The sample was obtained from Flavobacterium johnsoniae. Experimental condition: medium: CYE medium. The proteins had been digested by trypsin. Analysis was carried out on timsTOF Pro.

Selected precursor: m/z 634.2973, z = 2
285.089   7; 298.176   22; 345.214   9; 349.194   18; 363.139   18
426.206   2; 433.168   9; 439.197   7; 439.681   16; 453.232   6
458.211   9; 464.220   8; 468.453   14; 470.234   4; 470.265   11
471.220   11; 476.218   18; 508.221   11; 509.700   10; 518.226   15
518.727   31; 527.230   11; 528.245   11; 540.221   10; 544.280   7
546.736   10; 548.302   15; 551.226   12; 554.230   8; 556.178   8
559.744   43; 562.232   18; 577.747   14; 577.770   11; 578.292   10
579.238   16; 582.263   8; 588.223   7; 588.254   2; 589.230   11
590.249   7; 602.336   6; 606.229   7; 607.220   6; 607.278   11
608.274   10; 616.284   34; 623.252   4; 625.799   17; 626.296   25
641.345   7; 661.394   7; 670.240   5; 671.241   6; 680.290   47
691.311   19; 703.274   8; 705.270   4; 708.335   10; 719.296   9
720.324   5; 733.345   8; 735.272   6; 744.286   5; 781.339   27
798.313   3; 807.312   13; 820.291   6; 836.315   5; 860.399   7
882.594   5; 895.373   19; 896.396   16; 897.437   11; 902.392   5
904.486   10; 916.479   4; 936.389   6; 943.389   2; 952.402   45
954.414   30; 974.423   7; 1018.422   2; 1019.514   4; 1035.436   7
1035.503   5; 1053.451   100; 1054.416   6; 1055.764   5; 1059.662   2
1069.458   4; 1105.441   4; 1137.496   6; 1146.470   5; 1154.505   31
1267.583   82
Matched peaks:
349.194  y(3)
464.220  y(4)
579.238  y(5)
680.290  y(6)
781.339  y(7)
895.373  y(8)
952.402  y(9)
1053.451  y(10)
527.230  y(10)^2
1154.505  y(11)
577.747  y(11)^2
439.197  y(8)-18^2
439.681  y(8)-17^2
1035.436  y(10)-18
518.226  y(10)-18^2
298.176  b(3)-18
470.234  b(5)-17
902.392  b(9)-17
1267.583  precursor
Assignment: ITTGNTTDDMAK (confidence 0.99)
Mods: none
Error: +3.0 ppm
Matched intensity: 40%
Bond coverage: 9 of 11
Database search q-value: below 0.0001
Order taken from the database: M10-K12